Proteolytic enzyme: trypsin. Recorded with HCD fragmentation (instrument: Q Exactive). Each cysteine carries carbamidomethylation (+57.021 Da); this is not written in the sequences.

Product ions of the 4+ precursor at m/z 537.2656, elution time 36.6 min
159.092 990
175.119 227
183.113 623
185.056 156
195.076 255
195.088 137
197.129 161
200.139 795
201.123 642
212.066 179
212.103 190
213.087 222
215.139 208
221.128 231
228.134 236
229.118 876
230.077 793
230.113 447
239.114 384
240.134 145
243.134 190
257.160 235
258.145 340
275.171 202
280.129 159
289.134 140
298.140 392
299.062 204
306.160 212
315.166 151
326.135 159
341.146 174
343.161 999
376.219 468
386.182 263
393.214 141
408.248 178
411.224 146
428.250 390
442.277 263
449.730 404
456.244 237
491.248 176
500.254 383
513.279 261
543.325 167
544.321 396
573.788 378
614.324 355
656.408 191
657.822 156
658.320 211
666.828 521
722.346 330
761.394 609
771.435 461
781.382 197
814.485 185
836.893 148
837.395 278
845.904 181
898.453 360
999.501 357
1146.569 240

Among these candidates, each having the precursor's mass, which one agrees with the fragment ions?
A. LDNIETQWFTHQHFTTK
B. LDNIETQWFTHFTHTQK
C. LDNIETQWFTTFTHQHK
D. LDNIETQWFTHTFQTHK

B, which is LDNIETQWFTHFTHTQK. Per candidate, the matched b and y ions number 13 for A, 17 for B, 12 for C and 14 for D.

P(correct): 0.99
Labelled peaks: y(2) (275.171), y(3) (376.219), y(4) (513.279), y(5) (614.324), y(6) (761.394), y(7) (898.453), y(7) 2+ (449.730), y(8) (999.501), y(8) 2+ (500.254), y(9) (1146.569), y(9) 2+ (573.788), y(10) 2+ (666.828), y(12) 2+ (781.382), y(13) 2+ (845.904), b(2) (229.118), b(3) (343.161), b(4) (456.244), y(2)-H2O (257.160), y(2)-NH3 (258.145), y(8)-H2O 2+ (491.248), y(10)-H2O 2+ (657.822), y(10)-NH3 2+ (658.320), y(11)-NH3 2+ (722.346), y(13)-H2O 2+ (836.893), y(13)-NH3 2+ (837.395), b(3)-NH3 (326.135), a(2) (201.123), a(3) (315.166), a(4) (428.250), NI-CO internal (200.139), TQ-H2O internal (212.103), IE-CO internal (215.139), NI internal (228.134), DN internal (230.077), TQ internal (230.113), TH internal (239.114), IE internal (243.134), FTH internal (386.182), immonium W (159.092)